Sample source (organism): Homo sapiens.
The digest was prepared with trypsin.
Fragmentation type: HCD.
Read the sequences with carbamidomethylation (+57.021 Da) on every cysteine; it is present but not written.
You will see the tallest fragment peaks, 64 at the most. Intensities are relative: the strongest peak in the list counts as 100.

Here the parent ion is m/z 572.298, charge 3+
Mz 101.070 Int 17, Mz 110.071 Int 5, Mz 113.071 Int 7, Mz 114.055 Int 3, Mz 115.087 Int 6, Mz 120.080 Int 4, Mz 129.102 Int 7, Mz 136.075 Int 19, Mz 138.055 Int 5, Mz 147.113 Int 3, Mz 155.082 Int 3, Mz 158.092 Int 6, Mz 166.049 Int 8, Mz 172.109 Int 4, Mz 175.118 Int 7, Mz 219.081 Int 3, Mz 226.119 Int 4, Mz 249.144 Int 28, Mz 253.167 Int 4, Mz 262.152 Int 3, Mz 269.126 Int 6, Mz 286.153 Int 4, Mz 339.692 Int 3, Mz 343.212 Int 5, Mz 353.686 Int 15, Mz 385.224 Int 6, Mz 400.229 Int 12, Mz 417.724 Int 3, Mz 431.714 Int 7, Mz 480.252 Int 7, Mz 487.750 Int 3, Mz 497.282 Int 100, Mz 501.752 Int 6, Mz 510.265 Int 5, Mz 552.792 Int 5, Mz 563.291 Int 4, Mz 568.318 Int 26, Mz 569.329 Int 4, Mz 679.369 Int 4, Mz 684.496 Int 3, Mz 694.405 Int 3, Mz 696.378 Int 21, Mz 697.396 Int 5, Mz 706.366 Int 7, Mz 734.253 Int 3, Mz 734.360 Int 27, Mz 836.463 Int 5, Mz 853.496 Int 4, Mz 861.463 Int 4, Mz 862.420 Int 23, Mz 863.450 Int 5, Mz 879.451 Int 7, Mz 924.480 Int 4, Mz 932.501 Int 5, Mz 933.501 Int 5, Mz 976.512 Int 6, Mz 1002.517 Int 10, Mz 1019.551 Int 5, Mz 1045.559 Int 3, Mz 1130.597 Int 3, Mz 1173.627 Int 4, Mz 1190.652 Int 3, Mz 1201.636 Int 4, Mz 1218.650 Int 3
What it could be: {"IRDWYQR(cit)QAPGPAR": 0.85, "IRDWYQRQAPGPAR as its M+1 isotope": 0.10}
Formula: C76H115N25O21
Theoretical neutral mass: 1713.8699 Da
Matched intensity: 62%
Cleavages seen: 10 of 13
Order taken from the database: I1-D3, P12-A13
Peak assignments (first sequence):
imm(Q) 101.070
imm(Y) 136.075
internal PG 155.082
y1-NH3+ 158.092
y3++ 172.109
y1+ 175.118
internal APG 226.119
y5++ 249.144
b2-NH3+ 253.167
b4++ 286.153
y3+ 343.212
b3+ 385.224
y4+ 400.229
b6++ 431.714
y5-NH3+ 480.252
y5+ 497.282
y6+ 568.318
y7+ 696.378
a5+ 706.366
b5+ 734.360
b6+ 862.420